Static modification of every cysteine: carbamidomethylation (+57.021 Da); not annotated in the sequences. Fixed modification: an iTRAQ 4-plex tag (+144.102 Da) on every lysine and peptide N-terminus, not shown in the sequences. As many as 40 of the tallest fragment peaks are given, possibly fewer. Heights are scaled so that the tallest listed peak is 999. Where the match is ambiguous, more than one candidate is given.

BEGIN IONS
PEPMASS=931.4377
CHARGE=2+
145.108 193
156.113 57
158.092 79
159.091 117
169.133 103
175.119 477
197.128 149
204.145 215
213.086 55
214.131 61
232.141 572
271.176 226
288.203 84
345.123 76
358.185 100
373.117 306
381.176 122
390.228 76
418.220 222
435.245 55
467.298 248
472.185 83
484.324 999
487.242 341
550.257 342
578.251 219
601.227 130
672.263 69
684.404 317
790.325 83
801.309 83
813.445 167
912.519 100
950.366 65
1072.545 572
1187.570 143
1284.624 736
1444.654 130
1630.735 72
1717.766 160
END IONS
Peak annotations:
y1 +R	175.119
y2 +I	288.203
y4 +PV	484.324
y6 +AE	684.404
y7 +E	813.445
y8 +V	912.519
y9 +C	1072.545
y10 +D	1187.570
y11 +P	1284.624
y12 +C	1444.654
y13 +W	1630.735
b1 +S	232.141
b2 +W	418.220
b3 +C	578.251
b5 +PD	790.325
b6 +C	950.366
y1-NH3	158.092
y2-NH3	271.176
y4-NH3	467.298
a1	204.145
a2	390.228
a3	550.257
internal PV-CO	169.133
internal PV	197.128
internal PD	213.086
internal CPD	373.117
internal PDCV	472.185
internal PDCVE	601.227
internal PDCVEA	672.263
W immonium	159.091
whole tag	145.108
Sequence: SWCPDCVEAEPVIR 99%
Error: -0.6 ppm | Matched intensity: 87% | Cleavages seen: 11 of 13 | Source protein: Thioredoxin domain-containing protein 17 (Txndc17, Q9CQM5) | Location: 41-54 | Protein's organism: Mus musculus

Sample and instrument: The analysed material came from Mus musculus. Sample details: material: sperm; itraq mix: Cmtm4 knockout and wild type. enzyme=trypsin. The spectra were recorded on Q Exactive.